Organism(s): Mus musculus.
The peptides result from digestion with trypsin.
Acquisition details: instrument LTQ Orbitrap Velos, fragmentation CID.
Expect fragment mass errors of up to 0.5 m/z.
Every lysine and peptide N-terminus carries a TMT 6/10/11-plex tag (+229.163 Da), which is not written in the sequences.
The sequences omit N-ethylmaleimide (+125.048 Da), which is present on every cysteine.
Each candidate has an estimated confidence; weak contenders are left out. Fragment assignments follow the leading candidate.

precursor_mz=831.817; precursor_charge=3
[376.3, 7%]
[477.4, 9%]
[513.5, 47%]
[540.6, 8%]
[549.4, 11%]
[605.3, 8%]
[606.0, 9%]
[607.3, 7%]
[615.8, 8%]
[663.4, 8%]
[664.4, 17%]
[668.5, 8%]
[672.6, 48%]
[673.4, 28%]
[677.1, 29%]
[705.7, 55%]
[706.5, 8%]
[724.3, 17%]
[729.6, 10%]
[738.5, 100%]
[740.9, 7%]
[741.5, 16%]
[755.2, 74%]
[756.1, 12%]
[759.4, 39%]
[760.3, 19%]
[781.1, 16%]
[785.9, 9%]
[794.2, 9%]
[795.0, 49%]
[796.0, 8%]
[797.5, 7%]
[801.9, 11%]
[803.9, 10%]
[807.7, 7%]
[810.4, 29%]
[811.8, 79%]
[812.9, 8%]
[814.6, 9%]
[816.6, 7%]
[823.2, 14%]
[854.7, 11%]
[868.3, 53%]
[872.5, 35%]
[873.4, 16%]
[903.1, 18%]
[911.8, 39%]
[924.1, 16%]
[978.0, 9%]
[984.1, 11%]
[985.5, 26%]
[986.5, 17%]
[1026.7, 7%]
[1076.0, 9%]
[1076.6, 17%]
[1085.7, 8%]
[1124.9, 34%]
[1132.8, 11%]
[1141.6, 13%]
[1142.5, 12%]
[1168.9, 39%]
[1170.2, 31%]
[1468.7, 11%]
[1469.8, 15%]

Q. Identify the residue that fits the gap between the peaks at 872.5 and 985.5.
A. Peak-to-peak difference 113.0; matches leucine or isoleucine (L/I), residue mass 113.1.

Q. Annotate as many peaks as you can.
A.
513.5,b7^2
605.3,b9^2
672.6,y6
677.1,b10^2
705.7,b11^2
755.2,b12^2
759.4,y7
760.3,y7 13C
811.8,b13^2
868.3,b14^2
872.5,y8
873.4,y8 13C
911.8,b15^2
985.5,y9
986.5,y9 13C
1026.7,y19^2
1076.0,y20^2
1124.9,b19^2
1141.6,y11
1468.7,y14

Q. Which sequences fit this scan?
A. LVSRPQDALE(+14.02)GVILSPSLEAR
Estimated confidence: very likely
Other possibilities: none in contention

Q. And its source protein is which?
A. ATPase family AAA domain-containing protein 3A (Atad3a, Q925I1), residues 306 to 326.

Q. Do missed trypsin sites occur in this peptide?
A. Zero.